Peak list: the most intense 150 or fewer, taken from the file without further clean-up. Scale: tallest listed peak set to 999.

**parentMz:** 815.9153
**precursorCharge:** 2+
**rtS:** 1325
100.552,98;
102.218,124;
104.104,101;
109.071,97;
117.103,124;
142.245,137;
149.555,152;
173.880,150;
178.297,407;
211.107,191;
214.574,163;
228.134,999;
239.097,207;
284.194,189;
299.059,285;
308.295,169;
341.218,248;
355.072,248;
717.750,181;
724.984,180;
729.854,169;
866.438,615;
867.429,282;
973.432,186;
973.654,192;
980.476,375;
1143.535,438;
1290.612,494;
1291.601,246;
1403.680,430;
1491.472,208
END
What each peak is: 211.107 = b2-NH3 | 228.134 = b2 | 341.218 = b3 | 866.438 = y7 | 980.476 = y8 | 1143.535 = y9 | 1290.612 = y10
Proposed sequence: VQIFYNPTTQTYR (90%)
PTMs: none
Monoisotopic mass: 1629.8151 Da
Precursor mass error: +0.6 ppm
Backbone bonds with an ion: 5 of 12
Precursor neutral mass: 1629.816 Da
Stretches of unproven order: V1-Q2, P7-R13

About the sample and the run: The material is from Xenopus laevis. Recorded for this sample: material: egg extract replicating chromatin; fraction: band 08. The digestion used trypsin. Note that the instrument was Orbitrap Fusion Lumos.